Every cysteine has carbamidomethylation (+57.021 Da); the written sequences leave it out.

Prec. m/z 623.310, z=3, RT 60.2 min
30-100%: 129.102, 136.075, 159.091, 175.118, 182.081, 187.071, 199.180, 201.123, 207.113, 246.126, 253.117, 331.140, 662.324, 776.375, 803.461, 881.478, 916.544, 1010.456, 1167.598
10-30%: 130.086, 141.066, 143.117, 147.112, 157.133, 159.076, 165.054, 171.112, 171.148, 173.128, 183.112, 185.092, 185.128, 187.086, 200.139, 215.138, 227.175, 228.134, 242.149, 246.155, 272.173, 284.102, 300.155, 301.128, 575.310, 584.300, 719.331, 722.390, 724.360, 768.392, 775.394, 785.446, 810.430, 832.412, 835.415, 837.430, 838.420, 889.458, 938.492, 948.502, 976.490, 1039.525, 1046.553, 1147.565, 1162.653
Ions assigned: {"y1 +K": 147.112, "y5": 724.360, "y7 +TI": 938.492, "y10 +GAT": 1167.598, "y10(2+)": 584.300, "b2 +GE": 187.071, "b3 +L": 300.155, "y1-18": 129.102, "y1-17": 130.086, "y13-17(2+)": 776.375, "a2": 159.076, "immonium Y": 136.075}
Call: GELQCIGATTIEEYRK, probability 90%
PTMs: only the fixed ones | Elemental formula: C79H130N22O28S | Matched intensity: 19% | Cleavages seen: 6 of 15 | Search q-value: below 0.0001 | Stretches of unproven order: G1-E2, Q4-I6, G7-T9, T10-I11, E12-R15

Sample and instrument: organism=Phaeocystis antarctica. For digestion, trypsin was used. The instrument used was Q Exactive.